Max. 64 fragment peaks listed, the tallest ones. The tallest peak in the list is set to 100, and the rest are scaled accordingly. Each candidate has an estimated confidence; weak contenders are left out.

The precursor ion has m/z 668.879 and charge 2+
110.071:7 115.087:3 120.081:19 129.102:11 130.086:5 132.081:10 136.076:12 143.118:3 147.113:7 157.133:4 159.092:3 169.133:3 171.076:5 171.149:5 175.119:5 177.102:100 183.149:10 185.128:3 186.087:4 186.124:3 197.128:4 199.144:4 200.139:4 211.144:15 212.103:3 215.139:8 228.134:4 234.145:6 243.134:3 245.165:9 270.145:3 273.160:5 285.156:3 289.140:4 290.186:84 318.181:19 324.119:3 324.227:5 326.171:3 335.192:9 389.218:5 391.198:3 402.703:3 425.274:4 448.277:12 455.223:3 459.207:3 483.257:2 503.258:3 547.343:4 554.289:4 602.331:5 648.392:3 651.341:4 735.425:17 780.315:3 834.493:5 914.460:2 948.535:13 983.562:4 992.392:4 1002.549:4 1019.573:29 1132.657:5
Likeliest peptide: [Carbamidomethyl]-FLANVSTVLTSK
Match confidence: 85%
Precursor neutral mass: 1335.743 Da
Labelled peaks: Imm-F (120.08), y1-H2O (129.10), y1-NH3 (130.09), y1 (147.11), internal-LA-CO (157.13), a1 (177.10), internal-LA (185.13), internal-AN (186.09), internal-LT-H2O (197.13), internal-LT (215.14), y2 (234.15), internal-ANV (285.16), a2 (290.19), b2 (318.18), y3 (335.19), b3 (389.22), y4 (448.28), b4 (503.26), y5 (547.34), b5 (602.33), y6 (648.39), y7 (735.43), y8 (834.49), y9 (948.54), y10 (1019.57), y11 (1132.66)

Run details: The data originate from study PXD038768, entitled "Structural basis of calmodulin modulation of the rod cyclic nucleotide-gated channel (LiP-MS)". Organism: Bos taurus. Limited proteolysis coupled to mass spectrometry (LiP-MS) was used to map structural changes in the rod cyclic nucleotide-gated channel when it binds calmodulin, directly in native bovine rod outer segment membranes. Membrane suspensions were incubated with increasing amounts of calmodulin (0-3 ug) and briefly digested with proteinase K (LiP), or mock-treated with water as trypsin-only controls, in quadruplicates. Experimental condition: material: rod outer segment membranes. Digested with trypsin. These are HCD spectra acquired on Orbitrap Exploris 480.